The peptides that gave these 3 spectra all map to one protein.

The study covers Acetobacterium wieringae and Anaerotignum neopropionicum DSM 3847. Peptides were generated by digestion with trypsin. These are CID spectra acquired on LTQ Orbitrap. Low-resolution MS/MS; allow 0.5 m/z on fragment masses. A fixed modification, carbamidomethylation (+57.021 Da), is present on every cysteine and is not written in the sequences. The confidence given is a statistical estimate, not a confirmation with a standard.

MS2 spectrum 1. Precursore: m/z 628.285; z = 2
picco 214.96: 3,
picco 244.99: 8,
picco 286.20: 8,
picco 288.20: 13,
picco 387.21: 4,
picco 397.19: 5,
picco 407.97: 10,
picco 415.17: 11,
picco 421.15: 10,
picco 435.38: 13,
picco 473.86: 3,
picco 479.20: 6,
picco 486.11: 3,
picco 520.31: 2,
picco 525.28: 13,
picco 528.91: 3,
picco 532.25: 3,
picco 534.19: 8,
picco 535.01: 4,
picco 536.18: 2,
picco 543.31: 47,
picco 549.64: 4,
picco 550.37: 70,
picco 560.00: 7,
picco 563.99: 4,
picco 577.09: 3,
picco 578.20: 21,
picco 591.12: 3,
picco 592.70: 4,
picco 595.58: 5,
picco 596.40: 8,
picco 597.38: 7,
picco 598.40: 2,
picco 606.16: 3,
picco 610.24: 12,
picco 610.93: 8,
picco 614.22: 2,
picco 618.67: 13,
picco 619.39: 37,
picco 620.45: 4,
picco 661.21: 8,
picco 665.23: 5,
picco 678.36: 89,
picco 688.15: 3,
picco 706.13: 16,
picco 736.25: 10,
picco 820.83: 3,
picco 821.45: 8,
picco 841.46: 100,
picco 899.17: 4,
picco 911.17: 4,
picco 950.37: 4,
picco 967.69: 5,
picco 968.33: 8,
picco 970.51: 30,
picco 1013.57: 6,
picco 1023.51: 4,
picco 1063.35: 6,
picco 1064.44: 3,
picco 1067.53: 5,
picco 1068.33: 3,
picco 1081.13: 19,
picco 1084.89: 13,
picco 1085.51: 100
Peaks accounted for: 288.20 y2 +LR | 435.38 y3 +M[Oxidation] | 550.37 y4 +D | 678.36 y5 +Q | 841.46 y6 +Y | 421.15 y6++ | 970.51 y7 +E | 1085.51 y8 +D | 543.31 y8++ | 286.20 b3 +AVD | 415.17 b4 +E | 578.20 b5 +Y | 706.13 b6 +Q | 821.45 b7 +D | 968.33 b8 +M[Oxidation] | 532.25 y4-H2O | 661.21 y5-NH3 | 1067.53 y8-H2O | 397.19 b4-H2O | 950.37 b8-H2O | 1063.35 b9-H2O | 387.21 a4 | 619.39 p-H2O++ | 1068.33 y8-H2O isotope
Peptide: AVDEYQDM[Oxidation]LR (very strong, 99%)

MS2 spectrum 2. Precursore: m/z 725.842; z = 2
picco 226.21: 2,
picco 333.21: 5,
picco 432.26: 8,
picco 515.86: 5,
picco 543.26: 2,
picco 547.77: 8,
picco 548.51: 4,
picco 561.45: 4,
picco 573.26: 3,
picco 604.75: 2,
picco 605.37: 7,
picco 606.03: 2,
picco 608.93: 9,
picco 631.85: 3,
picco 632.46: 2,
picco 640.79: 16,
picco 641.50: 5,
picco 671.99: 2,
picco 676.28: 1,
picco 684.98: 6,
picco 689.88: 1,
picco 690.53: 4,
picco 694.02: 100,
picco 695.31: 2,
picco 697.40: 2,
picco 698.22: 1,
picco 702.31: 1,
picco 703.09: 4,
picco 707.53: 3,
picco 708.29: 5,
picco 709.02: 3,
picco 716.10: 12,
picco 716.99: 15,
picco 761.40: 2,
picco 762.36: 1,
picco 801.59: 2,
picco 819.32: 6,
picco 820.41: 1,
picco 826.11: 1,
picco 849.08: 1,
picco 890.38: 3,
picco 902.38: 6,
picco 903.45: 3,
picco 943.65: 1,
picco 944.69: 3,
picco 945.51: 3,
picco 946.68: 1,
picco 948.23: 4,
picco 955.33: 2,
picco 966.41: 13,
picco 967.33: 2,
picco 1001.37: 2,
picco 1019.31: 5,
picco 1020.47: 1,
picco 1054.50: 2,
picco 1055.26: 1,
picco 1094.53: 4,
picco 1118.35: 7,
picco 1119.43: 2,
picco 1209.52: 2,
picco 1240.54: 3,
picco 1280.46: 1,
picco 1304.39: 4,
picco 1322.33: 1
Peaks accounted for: 333.21 y3 +GEK | 432.26 y4 +V | 561.45 y5 +E | 690.53 y6 +E | 819.32 y7 +E | 966.41 y8 +M[Oxidation] | 1094.53 y9 +K | 547.77 y9++ | 1209.52 y10 +D | 605.37 y10++ | 640.79 y11++ +A | 761.40 b7 | 890.38 b8 +E | 1019.31 b9 +E | 1118.35 b10 +V | 1304.39 b12 +GE | 1001.37 b9-H2O | 716.99 p-H2O++ | 820.41 y7 isotope | 967.33 y8 isotope | 1020.47 b9 isotope | 1119.43 b10 isotope
Peptide: GIADKM[Oxidation]EEEVGEK (very strong, 99%)

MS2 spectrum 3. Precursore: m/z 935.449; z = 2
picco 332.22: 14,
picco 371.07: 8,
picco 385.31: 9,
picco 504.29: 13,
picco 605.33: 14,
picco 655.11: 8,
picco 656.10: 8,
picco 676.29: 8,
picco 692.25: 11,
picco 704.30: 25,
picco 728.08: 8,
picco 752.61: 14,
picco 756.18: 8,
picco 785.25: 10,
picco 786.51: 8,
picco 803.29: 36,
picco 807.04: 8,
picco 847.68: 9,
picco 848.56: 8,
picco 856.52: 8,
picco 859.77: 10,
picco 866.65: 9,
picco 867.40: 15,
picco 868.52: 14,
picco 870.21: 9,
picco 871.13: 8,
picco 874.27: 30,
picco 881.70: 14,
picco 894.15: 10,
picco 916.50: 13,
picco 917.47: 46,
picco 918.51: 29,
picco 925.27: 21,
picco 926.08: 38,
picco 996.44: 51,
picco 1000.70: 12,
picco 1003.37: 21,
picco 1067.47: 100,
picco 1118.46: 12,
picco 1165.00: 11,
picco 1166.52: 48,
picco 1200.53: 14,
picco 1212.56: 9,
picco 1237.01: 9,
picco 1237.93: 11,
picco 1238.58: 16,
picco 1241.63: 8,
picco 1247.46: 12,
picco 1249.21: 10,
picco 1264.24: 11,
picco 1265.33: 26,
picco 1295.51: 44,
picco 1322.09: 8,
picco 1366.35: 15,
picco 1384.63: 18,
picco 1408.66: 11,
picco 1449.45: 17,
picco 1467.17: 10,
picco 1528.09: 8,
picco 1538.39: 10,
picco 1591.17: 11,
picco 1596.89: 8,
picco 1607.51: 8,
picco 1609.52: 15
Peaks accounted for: 332.22 y3 +ANK | 504.29 y5 +TA | 605.33 y6 +T | 867.40 y8 +DF | 996.44 y9 +E | 1067.47 y10 +A | 1166.52 y11 +V | 1295.51 y12 +E | 1408.66 y13 +L | 704.30 b6 | 803.29 b7 +V | 874.27 b8 +A | 1003.37 b9 +E | 1118.46 b10 +D | 1265.33 b11 +F | 1609.52 b15 | 385.31 y4-H2O | 785.25 b7-H2O | 786.51 b7-NH3 | 856.52 b8-H2O | 1247.46 b11-H2O | 676.29 a6 | 926.08 p-H2O++
Peptide: FADQLEVAEDFTTAANK (very strong, 99%)

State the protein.
Glutamine synthetase (glnA_1, A0A136WDX0, Anaerotignum neopropionicum).

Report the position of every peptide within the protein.
AVDEYQDMLR (357-366), FADQLEVAEDFTTAANK (476-492), GIADKMEEEVGEK (671-683).

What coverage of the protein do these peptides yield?
6% (40 of 698 residues).